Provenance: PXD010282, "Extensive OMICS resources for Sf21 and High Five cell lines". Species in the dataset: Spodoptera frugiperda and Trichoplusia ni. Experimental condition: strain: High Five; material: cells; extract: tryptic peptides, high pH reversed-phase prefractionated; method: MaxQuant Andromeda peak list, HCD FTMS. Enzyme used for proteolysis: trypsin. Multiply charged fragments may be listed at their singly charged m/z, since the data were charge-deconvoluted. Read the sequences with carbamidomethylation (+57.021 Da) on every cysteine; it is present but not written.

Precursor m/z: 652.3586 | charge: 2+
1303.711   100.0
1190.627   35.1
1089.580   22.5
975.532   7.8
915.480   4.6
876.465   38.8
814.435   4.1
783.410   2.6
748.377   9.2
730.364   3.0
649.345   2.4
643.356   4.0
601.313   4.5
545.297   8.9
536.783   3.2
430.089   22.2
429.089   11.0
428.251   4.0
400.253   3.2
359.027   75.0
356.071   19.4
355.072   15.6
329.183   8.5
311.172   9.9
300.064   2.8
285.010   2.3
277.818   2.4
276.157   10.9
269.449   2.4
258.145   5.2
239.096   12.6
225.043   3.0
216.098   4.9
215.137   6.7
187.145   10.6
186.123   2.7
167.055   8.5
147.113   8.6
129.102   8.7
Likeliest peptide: ITNVKEETIEK (prob. 99%)
Modified residues: none; Chemical formula: C56H98N14O21; Share of listed intensity explained: 64%; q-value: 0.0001; Protein match: Nesprin-1-like isoform X1 (LOC113497210, A0A7E5VVT2); Residues: 8840-8850; Organism: Trichoplusia ni; Observed mass: 1302.703 Da; Order taken from the database: none
Explained peaks:
147.11,y_1
276.16,y_2
748.38,y_6
876.47,y_7
975.53,y_8
1089.58,y_9
545.30,y_9(2+)
1190.63,y_10
215.14,b_2
329.18,b_3
428.25,b_4
814.44,b_7
915.48,b_8
129.10,y_1-H2O
258.15,y_2-H2O
601.31,y_5-H2O
730.36,y_6-H2O
536.78,y_9-NH3(2+)
311.17,b_3-H2O
187.15,a_2
400.25,a_4
643.36,precursor-H2O(2+)
1303.71,precursor
216.10,int. TN